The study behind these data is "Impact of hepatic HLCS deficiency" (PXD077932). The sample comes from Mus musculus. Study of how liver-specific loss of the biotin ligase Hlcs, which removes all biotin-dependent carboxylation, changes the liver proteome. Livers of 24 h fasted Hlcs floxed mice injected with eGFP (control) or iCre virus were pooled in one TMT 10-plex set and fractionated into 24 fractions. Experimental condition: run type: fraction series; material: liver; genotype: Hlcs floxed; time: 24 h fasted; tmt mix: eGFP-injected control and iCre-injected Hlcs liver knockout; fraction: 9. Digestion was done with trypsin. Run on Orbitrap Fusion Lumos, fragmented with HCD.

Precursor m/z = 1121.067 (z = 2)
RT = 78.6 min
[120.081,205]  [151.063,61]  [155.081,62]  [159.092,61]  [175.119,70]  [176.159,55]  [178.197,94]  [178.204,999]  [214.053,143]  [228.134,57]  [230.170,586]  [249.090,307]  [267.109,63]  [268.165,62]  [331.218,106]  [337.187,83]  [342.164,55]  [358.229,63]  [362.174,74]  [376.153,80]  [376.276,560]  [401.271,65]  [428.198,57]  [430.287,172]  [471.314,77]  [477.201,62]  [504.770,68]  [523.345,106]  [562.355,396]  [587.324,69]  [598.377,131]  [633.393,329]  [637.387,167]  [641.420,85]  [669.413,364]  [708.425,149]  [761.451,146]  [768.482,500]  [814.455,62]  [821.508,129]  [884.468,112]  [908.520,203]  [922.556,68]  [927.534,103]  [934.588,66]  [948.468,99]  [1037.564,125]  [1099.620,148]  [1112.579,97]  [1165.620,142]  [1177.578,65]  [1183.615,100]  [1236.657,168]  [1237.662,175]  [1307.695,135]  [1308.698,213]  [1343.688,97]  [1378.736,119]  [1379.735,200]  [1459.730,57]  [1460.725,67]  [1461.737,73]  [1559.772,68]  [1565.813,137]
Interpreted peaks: y1 376.276, y2 562.355, y3 633.393, y4 761.451, y5 908.520, y6 1037.564, y7 1165.620, y8 1236.657, y9 1307.695, y10 1378.736, b2 249.090, b3 362.174, b4 477.201, M[Oxidation]LD internal 376.153, F immonium 120.081, W immonium 159.092, intact tag 230.170, y8 13C 1237.662, y9 13C 1308.698, y10 13C 1379.735
Assignment: TM[Oxidation]LDSLWAAAQEFQAWK[TMT6plex] [99%]
Modifications: oxidation on M2 and a TMT 6/10/11-plex tag on K17 | Explained intensity: 44% | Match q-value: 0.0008 | Protein: Triokinase/FMN cyclase (Tkfc, Q8VC30) | Residues: 494-510 | Organism: Mus musculus | Observed mass: 2240.119 Da